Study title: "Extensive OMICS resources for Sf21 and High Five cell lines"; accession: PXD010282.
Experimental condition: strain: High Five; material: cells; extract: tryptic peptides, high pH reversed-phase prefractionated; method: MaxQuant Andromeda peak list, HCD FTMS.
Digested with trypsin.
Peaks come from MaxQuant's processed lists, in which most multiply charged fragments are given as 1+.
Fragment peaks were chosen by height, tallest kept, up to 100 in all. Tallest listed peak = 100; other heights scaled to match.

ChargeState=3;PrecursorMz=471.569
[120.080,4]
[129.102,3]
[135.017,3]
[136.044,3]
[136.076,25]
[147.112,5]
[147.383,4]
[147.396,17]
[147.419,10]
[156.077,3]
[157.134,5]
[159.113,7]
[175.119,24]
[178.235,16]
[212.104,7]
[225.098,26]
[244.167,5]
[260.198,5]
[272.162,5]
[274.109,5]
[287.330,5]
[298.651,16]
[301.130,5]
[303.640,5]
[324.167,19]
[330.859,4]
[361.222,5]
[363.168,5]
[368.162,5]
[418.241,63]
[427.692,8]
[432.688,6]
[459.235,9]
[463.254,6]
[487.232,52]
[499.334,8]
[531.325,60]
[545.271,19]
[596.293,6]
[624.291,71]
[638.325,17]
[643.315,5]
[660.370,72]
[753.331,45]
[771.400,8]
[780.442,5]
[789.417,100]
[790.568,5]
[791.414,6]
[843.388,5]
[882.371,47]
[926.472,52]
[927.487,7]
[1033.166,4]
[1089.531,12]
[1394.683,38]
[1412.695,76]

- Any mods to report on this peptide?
  No, none to report.

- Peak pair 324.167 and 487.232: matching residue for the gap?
  The observed gap, 163.065, agrees with the residue mass of tyrosine (Y), 163.063.

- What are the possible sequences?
  HSVYHEELGSVR (very strong, 99%)

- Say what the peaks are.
  imm(Y) (136.076); y1 (175.119); b2 (225.098); YH internal (301.130); b5-H2O++ (303.640); b3 (324.167); y3 (361.222); b6-H2O++ (368.162); y4 (418.241); b7-H2O++ (432.688); a4 (459.235); b4 (487.232); y5 (531.325); y9++ (545.271); a5 (596.293); b5 (624.291); y11++ (638.325); y6 (660.370); b6 (753.331); y7-H2O (771.400); y7 (789.417); b7 (882.371); y8 (926.472); y9 (1089.531); parent (1412.695)